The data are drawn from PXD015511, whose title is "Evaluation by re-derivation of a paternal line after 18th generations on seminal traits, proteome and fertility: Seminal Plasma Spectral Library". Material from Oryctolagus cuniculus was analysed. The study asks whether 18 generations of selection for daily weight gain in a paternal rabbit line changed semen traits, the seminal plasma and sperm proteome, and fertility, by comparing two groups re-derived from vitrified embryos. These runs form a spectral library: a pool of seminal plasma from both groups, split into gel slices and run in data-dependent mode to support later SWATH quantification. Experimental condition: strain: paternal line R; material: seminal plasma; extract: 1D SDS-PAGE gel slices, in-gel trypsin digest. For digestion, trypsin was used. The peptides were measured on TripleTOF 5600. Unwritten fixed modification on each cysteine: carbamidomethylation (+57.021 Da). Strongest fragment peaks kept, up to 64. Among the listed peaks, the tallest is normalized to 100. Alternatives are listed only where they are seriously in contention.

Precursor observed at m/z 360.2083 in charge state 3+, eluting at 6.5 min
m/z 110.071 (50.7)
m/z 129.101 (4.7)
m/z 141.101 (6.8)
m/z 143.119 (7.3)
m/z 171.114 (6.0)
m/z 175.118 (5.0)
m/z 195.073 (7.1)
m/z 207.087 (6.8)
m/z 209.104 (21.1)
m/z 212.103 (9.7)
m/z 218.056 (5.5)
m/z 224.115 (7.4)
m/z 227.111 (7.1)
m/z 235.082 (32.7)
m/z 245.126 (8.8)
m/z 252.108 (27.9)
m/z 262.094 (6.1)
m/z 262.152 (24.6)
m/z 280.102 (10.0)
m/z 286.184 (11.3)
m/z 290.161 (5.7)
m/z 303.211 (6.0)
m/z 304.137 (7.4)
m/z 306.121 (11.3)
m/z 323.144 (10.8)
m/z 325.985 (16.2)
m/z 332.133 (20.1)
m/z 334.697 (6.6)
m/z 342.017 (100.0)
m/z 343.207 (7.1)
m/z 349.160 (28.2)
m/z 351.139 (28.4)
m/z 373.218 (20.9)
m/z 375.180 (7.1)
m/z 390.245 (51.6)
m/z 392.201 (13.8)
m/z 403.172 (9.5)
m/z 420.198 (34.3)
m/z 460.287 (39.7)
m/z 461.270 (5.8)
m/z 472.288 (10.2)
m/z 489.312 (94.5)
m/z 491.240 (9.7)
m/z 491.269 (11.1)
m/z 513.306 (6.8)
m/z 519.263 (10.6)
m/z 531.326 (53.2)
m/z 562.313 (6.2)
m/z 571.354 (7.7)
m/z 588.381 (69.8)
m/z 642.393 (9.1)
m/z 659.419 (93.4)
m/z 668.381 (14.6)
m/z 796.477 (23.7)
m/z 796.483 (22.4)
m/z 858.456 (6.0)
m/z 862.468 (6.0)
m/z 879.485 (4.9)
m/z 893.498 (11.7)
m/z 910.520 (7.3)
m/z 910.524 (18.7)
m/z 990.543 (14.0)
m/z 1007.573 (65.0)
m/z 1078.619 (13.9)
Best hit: APNHAVVSRK - 99%
Modified residues: none | Formula: C46H79N17O13 | Calculated monoisotopic mass: 1077.6043 Da | Neutral mass: 1077.603 Da | Order not shown by the fragments: R9-K10
Peak labels:
mz,ion
303.21,y2
390.25,y3
489.31,y4
588.38,y5
659.42,y6
796.48,y7
910.52,y8
1007.57,y9
420.20,b4
491.24,b5
129.10,y1-H2O
286.18,y2-NH3
373.22,y3-NH3
472.29,y4-NH3
571.35,y5-NH3
642.39,y6-NH3
893.50,y8-NH3
990.54,y9-NH3
403.17,b4-NH3
141.10,a2
392.20,a4
143.12,int. AV-CO
171.11,int. AV
209.10,int. HA
212.10,int. PN
224.12,int. NH-CO
252.11,int. NH
323.14,int. NHA
343.21,int. VSR
349.16,int. PNH
519.26,int. PNHAV
110.07,immonium H